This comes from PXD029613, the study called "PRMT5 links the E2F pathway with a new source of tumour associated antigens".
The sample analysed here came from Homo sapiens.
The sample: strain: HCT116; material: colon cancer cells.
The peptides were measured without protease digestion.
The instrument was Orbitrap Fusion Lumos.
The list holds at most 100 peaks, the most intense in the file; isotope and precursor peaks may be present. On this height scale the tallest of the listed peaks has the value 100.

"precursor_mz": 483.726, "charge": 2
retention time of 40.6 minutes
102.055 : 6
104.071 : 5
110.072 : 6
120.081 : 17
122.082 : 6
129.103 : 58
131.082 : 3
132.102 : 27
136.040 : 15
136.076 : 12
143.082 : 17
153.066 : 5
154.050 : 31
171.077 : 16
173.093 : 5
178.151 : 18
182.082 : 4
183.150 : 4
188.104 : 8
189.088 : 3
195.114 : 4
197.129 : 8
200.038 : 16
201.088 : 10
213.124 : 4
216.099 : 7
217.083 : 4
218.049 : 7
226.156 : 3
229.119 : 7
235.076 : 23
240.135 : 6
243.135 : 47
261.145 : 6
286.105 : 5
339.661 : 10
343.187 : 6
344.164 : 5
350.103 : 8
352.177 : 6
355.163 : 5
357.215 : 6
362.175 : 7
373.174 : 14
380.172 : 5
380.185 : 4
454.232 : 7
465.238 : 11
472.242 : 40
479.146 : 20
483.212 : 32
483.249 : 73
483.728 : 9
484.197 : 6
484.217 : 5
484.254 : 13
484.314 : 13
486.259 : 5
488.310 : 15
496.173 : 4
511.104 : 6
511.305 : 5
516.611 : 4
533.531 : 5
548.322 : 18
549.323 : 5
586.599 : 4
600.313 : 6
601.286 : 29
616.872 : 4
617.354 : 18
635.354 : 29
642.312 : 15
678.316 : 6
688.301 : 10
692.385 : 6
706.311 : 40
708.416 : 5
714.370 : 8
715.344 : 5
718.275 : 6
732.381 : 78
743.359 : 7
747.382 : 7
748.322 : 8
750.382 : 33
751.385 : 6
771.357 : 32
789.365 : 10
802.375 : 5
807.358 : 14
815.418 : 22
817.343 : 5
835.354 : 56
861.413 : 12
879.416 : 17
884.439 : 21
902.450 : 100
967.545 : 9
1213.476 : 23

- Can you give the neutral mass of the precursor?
  965.437 Da, obtained as 2 × (m/z − 1.00728).

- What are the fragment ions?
  m/z 102.055: imm E
m/z 132.102: y1
m/z 171.077: b2-CH4SO
m/z 235.076: b2
m/z 243.135: y2-H2O
m/z 261.145: y2
m/z 286.105: b3-CH4SO
m/z 350.103: b3
m/z 355.163: DEK-H2O internal
m/z 357.215: EKV internal
m/z 373.174: DEK internal
m/z 472.242: DEKV internal
m/z 479.146: b4
m/z 483.728: prec 2+
m/z 486.259: EKVE internal
m/z 488.310: y4
m/z 617.354: y5
m/z 642.312: b6-CH4SO
m/z 678.316: a6
m/z 688.301: b6-H2O
m/z 706.311: b6
m/z 714.370: y6-H2O
m/z 732.381: y6
m/z 771.357: b7-CH4SO
m/z 807.358: a7
m/z 815.418: y7-CH4SO
m/z 817.343: b7-H2O
m/z 835.354: b7
m/z 861.413: y7-H2O
m/z 879.416: y7

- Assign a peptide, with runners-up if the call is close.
  SM[+15.9949]DEKVEL
Match confidence: near certain

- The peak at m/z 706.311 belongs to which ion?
  The ion at m/z 706.311 is b6, corresponding to the first 6 residues (SMDEKV), charge 1+.

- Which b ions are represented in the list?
  b2, b3, b4, b6 and b7.

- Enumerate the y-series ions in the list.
  y1, y2, y4, y5, y6 and y7.